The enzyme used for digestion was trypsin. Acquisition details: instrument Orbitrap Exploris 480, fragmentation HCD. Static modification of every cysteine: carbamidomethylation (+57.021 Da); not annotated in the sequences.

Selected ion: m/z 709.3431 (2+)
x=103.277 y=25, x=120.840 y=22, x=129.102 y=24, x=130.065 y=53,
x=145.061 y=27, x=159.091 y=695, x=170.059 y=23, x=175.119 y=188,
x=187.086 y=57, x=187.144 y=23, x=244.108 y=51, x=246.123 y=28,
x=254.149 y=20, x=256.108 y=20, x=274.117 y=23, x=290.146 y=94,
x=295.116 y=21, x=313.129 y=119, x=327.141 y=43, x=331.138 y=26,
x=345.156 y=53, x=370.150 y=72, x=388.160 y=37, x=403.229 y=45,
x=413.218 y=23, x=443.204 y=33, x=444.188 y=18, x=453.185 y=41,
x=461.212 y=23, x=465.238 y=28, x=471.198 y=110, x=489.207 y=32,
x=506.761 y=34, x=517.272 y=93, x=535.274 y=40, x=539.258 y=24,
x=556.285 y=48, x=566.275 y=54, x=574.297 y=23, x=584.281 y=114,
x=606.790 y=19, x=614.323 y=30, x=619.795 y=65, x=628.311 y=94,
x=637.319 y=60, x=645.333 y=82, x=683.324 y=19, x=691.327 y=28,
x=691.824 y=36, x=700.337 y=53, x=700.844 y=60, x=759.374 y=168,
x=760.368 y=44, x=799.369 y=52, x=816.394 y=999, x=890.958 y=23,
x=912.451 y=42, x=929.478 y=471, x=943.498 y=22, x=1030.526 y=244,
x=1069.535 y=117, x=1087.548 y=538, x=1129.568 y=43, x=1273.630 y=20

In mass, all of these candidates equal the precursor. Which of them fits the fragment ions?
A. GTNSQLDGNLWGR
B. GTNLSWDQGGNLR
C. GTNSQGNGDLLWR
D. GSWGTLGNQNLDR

(D)
Matching the b and y ions to the spectrum gives 1 for A, 2 for B, 1 for C and 17 for D.

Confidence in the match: 0.99
Fragment assignments:
* 175.119 = y1
* 290.146 = y2
* 403.229 = y3
* 517.272 = y4
* 645.333 = y5
* 759.374 = y6
* 816.394 = y7
* 929.478 = y8
* 465.238 = y8^2
* 1030.526 = y9
* 1087.548 = y10
* 1273.630 = y11
* 637.319 = y11^2
* 145.061 = b2
* 331.138 = b3
* 388.160 = b4
* 489.207 = b5
* 799.369 = y7-NH3
* 912.451 = y8-NH3
* 506.761 = y9-H2O^2
* 1069.535 = y10-H2O
* 535.274 = y10-H2O^2
* 313.129 = b3-H2O
* 370.150 = b4-H2O
* 471.198 = b5-H2O
* 584.281 = b6-H2O
* 461.212 = a5
* 700.337 = p-H2O^2
* 244.108 = internal-WG
* 246.123 = internal-SW-CO
* 256.108 = internal-SW-H2O
* 274.117 = internal-SW
* 345.156 = internal-WGT
* 159.091 = imm. W
* 700.844 = p-H2O^2 iso1